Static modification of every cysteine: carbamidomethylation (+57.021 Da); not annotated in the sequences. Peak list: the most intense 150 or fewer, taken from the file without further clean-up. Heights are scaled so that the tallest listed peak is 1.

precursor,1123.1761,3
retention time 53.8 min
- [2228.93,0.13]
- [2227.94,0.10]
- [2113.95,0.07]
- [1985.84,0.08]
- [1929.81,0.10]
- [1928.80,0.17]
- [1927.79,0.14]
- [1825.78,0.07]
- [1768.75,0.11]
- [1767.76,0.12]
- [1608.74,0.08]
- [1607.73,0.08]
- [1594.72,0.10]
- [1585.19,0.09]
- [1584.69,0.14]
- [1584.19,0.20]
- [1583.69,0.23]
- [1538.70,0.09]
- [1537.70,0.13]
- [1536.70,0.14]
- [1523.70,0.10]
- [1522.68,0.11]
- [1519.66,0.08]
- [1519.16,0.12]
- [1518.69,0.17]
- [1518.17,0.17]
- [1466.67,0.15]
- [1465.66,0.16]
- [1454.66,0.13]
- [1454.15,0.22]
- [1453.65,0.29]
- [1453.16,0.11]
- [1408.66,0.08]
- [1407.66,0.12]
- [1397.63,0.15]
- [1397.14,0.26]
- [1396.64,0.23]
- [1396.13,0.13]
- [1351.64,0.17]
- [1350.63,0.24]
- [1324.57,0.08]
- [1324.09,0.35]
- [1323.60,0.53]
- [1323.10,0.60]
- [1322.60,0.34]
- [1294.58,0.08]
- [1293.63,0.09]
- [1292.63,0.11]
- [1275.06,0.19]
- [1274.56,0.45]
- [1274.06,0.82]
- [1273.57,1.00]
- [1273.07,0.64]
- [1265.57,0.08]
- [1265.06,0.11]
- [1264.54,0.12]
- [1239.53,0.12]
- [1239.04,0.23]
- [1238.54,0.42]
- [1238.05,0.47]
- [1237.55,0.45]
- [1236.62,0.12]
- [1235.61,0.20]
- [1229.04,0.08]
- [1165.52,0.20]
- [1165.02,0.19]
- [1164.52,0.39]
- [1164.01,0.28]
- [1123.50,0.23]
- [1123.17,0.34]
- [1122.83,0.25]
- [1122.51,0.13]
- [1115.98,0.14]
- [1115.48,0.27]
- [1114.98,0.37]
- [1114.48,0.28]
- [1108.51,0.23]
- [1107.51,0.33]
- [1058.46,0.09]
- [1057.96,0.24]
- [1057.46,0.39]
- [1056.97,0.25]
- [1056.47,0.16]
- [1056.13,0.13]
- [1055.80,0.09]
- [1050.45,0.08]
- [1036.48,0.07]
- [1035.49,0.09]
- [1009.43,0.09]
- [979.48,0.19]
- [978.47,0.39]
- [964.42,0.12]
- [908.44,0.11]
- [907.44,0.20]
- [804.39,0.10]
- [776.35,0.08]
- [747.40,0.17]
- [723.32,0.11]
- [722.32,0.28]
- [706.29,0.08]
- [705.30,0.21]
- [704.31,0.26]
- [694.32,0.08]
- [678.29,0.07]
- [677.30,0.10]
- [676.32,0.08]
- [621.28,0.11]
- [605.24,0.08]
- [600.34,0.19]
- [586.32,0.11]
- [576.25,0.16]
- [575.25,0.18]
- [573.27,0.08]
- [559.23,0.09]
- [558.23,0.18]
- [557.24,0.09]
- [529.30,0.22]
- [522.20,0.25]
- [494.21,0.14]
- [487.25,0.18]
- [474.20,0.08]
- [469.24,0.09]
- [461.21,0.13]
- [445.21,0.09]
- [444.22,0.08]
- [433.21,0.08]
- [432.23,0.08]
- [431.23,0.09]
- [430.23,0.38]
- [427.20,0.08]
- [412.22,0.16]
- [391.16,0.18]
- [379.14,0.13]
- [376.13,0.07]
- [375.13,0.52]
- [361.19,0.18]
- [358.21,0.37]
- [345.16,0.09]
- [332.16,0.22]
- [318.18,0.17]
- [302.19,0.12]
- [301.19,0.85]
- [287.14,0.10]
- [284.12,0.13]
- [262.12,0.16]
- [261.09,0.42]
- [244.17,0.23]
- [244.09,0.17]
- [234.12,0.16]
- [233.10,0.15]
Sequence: (carb)-TVM(ox)ENFVAFVDKCCAADDKEACFAVEGPK
Est. probability: 0.70
Next best: none in contention
Measured neutral mass: 3366.506 Da
Peak labels: 244.17 y2, 301.19 y3, 430.23 y4, 529.30 y5, 600.34 y6, 747.40 y7, 907.44 y8, 978.47 y9, 1107.51 y10, 1235.61 y11, 1350.63 y12, 1465.66 y13, 1536.70 y14, 1607.73 y15, 1767.76 y16, 1927.79 y17, 391.16 b3, 1009.43 b17++, 412.22 y4-H2O, 445.21 y8-H2O++, 1294.58 b11-H2O, 1583.69 b13-NH3, 284.12 internal EGP, 318.18 internal FVA, 361.19 internal NFV, 379.14 internal ACF, 302.19 y3 M+1, 431.23 y4 M+1, 908.44 y8 M+1, 979.48 y9 M+1, 1108.51 y10 M+1, 1236.62 y11 M+1, 1351.64 y12 M+1, 1466.67 y13 M+1, 1537.70 y14 M+1, 1538.70 y14 M+2, 1584.69 b13-NH3 M+1, 1608.74 y15 M+1, 1768.75 y16 M+1, 1928.80 y17 M+1, 1929.81 y17 M+2

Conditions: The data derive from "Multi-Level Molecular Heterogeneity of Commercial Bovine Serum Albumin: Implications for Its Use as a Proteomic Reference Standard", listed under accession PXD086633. Species sampled: Bos taurus. Conditions of this sample: material: commercial serum albumin preparation; commercial source: Merck-Sigma; extract: reduced, carbamidomethylated, trypsin digest. Digestion was done with trypsin. Fragmentation by HCD; spectra measured on Q Exactive.